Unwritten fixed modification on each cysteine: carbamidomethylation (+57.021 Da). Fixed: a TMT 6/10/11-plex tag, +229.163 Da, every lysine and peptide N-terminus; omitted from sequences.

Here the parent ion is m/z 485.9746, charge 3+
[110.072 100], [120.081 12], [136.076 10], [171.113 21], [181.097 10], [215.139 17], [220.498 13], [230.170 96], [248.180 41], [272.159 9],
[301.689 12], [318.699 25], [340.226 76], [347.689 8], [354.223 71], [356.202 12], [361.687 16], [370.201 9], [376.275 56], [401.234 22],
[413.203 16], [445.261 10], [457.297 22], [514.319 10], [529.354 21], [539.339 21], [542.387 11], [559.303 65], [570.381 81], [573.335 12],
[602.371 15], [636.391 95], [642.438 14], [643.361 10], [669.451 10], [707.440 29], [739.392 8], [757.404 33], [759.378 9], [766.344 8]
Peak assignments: 376.275 [y1+], 539.339 [y2+], 636.391 [y3+], 318.699 [y3++], 457.297 [b2+], 570.381 [b3+], 707.440 [b4+], 354.223 [b4++], 542.387 [a3+], 110.072 [imm(H)], 136.076 [imm(Y)], 230.170 [whole tag]
Potential peptides: {"VQLHIPYK": "near certain"}
Mods: only the fixed ones; Calculated mass: 1454.9015 Da; Error: +0.3 ppm; Intensity explained: 54%; Precursor neutral mass: 1454.902 Da

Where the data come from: The sample analysed here came from Oceanidesulfovibrio marinus. Recorded for this sample: run type: fraction series; strain: CS1; material: cells. The proteins were cleaved with trypsin. Peptides were fragmented with HCD and the spectra were recorded on Q Exactive Plus.